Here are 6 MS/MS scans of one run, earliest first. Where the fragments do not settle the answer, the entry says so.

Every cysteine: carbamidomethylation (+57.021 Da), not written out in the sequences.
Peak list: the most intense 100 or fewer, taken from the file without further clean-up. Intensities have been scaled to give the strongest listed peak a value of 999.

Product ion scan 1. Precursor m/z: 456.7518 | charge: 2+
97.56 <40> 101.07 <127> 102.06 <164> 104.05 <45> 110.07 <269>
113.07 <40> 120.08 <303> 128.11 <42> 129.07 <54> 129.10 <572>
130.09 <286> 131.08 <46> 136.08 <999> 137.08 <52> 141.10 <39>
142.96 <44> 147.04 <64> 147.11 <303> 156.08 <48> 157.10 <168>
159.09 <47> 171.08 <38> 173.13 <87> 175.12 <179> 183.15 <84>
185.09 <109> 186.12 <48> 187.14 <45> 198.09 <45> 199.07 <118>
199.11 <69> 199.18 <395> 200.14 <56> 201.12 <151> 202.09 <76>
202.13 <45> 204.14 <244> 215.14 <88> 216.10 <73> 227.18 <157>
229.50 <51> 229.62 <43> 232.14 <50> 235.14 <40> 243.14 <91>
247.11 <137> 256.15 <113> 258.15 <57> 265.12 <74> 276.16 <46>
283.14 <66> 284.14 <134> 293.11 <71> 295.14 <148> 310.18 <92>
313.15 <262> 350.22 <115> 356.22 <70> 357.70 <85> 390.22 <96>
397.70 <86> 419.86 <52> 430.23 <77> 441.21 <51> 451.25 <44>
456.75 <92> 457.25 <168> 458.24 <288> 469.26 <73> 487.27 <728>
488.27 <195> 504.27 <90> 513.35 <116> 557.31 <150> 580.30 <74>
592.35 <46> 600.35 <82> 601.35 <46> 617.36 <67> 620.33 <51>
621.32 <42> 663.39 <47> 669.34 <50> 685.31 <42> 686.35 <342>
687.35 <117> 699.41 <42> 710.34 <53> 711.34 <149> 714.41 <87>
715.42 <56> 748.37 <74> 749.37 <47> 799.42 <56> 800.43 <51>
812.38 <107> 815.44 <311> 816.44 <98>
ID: no reliable match
Neutral mass: 911.489 Da

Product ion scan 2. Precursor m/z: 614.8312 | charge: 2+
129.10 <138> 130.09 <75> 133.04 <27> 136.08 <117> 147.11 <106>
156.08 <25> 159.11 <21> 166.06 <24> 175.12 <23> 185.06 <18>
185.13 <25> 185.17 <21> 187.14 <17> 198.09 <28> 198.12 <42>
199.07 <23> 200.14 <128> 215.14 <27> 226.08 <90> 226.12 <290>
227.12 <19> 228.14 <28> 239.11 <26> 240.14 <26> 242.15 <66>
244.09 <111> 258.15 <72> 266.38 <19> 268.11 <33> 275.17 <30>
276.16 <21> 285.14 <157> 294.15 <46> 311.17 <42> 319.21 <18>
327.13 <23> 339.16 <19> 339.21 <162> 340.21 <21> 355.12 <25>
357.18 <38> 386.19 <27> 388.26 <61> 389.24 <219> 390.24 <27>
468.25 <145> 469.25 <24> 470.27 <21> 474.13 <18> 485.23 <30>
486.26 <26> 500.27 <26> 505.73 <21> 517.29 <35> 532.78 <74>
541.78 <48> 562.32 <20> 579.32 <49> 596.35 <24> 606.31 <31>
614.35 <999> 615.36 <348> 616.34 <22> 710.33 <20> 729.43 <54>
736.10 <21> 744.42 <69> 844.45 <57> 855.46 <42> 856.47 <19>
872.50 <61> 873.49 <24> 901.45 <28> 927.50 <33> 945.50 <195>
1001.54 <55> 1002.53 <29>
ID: ENIQNEILQK
Confidence: 90%
Next best: none close
Neutral mass: 1227.648 Da
Identified fragments: 129.10 (y1-H2O); 130.09 (y1-NH3); 147.11 (y1); 226.08 (b2-H2O); 244.09 (b2); 258.15 (y2-NH3); 275.17 (y2); 339.16 (b3-H2O); 357.18 (b3); 388.26 (y3); 485.23 (b4); 606.31 (prec-NH3^2); 744.42 (y6); 855.46 (y7-NH3); 856.47 (y7-NH3 isotope); 872.50 (y7); 873.49 (y7 isotope)
Probable co-eluting peptide: FHTDIVLNDR [z=2] - 175.12 (y1); 285.14 (b2); 616.34 (y5); 729.43 (y6); 844.45 (y7); 945.50 (y8)

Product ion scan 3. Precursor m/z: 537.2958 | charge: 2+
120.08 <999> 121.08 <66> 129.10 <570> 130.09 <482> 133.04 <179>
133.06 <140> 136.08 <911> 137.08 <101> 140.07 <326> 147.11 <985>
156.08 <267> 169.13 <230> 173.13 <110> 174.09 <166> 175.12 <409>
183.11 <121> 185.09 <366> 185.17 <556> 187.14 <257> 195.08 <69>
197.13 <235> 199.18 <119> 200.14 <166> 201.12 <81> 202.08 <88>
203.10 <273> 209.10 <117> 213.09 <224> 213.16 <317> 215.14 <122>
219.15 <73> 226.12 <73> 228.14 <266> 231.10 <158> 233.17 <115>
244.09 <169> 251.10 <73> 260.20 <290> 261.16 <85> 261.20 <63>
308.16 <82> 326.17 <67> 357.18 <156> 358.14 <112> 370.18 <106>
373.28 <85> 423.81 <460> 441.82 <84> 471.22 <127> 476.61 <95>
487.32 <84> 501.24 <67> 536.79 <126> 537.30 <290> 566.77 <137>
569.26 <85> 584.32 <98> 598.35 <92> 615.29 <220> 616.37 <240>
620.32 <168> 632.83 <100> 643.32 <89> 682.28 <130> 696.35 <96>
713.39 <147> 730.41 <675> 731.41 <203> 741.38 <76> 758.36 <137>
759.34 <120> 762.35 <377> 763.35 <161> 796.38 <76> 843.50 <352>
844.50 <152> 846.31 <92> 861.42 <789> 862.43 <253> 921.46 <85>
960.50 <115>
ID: ETLNENLIK
Confidence: 99%
Next best: none close
Neutral mass: 1072.577 Da
Identified fragments: 129.10 (y1-H2O); 130.09 (y1-NH3); 147.11 (y1); 203.10 (a2); 213.09 (b2-H2O); 231.10 (b2); 260.20 (y2); 261.20 (y2 isotope); 326.17 (b3-H2O); 357.18 (int LNE); 358.14 (int NEN); 373.28 (y3); 471.22 (int LNEN); 487.32 (y4); 537.30 (prec^2); 569.26 (b5-H2O); 598.35 (y5-H2O); 616.37 (y5); 713.39 (y6-NH3); 730.41 (y6); 731.41 (y6 isotope); 796.38 (b7-H2O); 843.50 (y7); 844.50 (y7 isotope)

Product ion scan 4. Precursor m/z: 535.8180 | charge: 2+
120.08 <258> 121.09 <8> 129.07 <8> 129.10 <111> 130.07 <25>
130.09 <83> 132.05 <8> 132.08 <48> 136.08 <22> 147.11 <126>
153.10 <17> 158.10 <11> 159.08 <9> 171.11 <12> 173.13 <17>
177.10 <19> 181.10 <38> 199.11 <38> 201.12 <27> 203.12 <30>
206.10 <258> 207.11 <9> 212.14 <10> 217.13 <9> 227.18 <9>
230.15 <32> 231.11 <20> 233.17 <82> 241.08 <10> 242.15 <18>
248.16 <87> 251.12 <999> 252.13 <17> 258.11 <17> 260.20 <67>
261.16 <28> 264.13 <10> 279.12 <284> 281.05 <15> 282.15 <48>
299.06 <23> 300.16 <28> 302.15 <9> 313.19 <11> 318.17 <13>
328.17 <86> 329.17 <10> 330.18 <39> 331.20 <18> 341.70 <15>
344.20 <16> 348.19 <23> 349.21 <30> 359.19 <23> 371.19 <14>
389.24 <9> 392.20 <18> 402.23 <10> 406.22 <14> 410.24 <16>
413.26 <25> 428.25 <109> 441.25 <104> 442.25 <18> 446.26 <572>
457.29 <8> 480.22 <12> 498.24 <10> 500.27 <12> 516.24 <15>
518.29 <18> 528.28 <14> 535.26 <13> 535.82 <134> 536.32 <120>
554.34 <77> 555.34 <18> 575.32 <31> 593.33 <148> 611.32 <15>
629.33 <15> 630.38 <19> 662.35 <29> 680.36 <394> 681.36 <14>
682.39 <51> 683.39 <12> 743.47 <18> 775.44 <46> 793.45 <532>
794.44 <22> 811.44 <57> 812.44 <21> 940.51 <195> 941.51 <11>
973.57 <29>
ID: GAQALIEQIK
Confidence: 55%
Next best: other [45%]
Neutral mass: 1069.621 Da
Identified fragments: 129.07 (b2); 129.10 (y1-H2O); 130.09 (y1-NH3); 147.11 (y1); 260.20 (y2); 328.17 (b4); 329.17 (b4 isotope); 413.26 (a5); 441.25 (b5); 442.25 (b5 isotope); 500.27 (y4-NH3); 535.82 (prec^2); 536.32 (prec^2 isotope); 554.34 (b6); 555.34 (b6 isotope); 630.38 (y5); 743.47 (y6); 811.44 (b8); 812.44 (b8 isotope)
Probable co-eluting peptide: MFLSFPTTK [z=2] - 248.16 (y2); 279.12 (b2); 349.21 (y3); 446.26 (y4); 593.33 (y5); 680.36 (y6); 793.45 (y7); 940.51 (y8)

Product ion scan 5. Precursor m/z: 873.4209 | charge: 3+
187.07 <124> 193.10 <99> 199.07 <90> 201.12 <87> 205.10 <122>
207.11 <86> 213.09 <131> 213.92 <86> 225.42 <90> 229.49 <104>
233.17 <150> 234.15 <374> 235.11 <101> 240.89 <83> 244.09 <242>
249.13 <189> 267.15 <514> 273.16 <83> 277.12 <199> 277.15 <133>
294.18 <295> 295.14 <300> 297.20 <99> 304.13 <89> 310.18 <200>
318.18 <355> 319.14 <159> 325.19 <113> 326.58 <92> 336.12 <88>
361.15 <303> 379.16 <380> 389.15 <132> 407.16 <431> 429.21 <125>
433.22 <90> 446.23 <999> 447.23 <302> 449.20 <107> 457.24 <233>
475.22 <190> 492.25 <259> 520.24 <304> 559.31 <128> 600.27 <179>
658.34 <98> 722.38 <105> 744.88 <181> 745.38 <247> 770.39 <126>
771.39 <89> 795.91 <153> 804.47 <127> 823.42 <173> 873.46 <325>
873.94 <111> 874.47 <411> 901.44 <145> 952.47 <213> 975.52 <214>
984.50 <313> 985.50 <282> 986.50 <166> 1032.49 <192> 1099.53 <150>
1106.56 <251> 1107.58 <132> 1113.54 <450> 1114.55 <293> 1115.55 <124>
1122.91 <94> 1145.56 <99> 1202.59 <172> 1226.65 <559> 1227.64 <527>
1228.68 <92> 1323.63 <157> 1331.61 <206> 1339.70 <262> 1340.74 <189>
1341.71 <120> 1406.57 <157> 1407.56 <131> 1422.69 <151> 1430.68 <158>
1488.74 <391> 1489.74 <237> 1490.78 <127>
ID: unassigned
Neutral mass: 2617.241 Da

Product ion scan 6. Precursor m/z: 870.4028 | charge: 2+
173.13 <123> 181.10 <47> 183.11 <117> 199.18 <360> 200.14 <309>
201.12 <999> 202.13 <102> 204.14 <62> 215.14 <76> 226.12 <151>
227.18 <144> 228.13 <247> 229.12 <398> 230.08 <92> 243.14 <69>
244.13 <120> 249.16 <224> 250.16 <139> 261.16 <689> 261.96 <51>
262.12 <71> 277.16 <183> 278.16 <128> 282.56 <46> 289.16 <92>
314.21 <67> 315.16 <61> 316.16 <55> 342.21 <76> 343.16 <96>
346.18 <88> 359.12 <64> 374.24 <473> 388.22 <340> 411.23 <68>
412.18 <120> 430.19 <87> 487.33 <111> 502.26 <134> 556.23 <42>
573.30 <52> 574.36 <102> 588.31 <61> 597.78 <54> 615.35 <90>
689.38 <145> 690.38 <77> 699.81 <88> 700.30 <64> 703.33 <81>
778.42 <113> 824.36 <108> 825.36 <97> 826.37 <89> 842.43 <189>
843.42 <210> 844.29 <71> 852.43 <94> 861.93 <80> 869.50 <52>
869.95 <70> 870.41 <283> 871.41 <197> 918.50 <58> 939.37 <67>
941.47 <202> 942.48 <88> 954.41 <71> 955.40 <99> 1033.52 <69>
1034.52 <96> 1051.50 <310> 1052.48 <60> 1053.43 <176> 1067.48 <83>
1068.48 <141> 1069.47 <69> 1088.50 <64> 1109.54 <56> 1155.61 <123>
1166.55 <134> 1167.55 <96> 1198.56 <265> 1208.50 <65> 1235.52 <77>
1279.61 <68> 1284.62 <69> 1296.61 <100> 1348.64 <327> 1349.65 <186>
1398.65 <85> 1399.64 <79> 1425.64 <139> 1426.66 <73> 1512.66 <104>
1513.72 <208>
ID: not identified
Neutral mass: 1738.791 Da
A peptide near this m/z would explain some peaks: LLDNETLYYLNPSGK [z=2] - 204.14 (y2); 227.18 (b2); 388.22 (y4); 502.26 (y5); 615.35 (y6); 941.47 (y8); 1155.61 (y10); 1513.72 (y13)

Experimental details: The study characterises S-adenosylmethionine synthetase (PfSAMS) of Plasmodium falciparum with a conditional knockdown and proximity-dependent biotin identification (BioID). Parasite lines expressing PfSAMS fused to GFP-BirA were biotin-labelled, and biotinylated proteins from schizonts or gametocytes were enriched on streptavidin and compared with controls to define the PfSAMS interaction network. The proteins had been digested by trypsin. Tandem mass spectra were obtained by HCD.